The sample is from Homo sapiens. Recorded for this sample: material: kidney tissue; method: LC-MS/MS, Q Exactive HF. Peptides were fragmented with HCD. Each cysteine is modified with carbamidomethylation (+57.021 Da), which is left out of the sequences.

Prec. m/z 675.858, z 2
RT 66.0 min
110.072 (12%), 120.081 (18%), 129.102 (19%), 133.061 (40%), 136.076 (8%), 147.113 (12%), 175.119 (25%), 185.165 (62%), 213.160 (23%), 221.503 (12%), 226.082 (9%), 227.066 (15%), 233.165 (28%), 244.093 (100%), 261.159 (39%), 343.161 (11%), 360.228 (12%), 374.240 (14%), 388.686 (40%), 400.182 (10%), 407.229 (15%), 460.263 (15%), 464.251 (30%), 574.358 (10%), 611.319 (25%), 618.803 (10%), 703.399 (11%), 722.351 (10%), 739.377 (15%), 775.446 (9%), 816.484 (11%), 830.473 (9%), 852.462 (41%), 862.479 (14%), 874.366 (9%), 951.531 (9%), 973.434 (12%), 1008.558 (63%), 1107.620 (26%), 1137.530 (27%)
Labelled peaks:
- 147.113: y1
- 407.229: y3
- 464.251: y4
- 611.319: y5
- 739.377: y6
- 852.462: y7
- 951.531: y8
- 1008.558: y9
- 1107.620: y10
- 244.093: b2
- 343.161: b3
- 400.182: b4
- 129.102: y1-H2O
- 722.351: y6-NH3
- 226.082: b2-H2O
- 227.066: b2-NH3
- 185.165: VI-CO internal
- 213.160: VI internal
- 120.081: immonium F
- 136.076: immonium Y
Matches:
- DQVGVIQFGPYK (0.99)
Modifications: none; Chemical formula: C63H95N15O18; Calculated mass: 1349.6980 Da; Share of listed intensity explained: 59%; Source protein: Coatomer subunit alpha (COPA, P53621); Organism: Homo sapiens; Measured neutral mass: 1349.701 Da